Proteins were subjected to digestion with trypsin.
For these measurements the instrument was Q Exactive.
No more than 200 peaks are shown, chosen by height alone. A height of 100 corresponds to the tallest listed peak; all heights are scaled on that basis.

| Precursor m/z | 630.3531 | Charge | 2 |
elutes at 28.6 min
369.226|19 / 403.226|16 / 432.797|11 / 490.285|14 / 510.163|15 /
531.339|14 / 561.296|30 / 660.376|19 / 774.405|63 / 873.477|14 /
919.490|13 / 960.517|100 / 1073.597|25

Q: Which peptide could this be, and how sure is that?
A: SVISVNVASGQAK
P(correct): 0.99

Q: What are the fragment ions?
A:
  403.226 y4
  561.296 y6
  660.376 y7
  774.405 y8
  873.477 y9
  960.517 y10
  1073.597 y11

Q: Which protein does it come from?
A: Nuclear pore complex protein GP210 (GB210, F4KHD8), residues 1570 to 1582 (shared; other genes: 3).

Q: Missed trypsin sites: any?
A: None.

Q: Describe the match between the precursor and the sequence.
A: Calc. m/z 630.3513, error +2.8 ppm.

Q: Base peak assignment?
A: m/z 960.517 represents y10, namely the last 10 residues (SVNVASGQAK), charge 1+.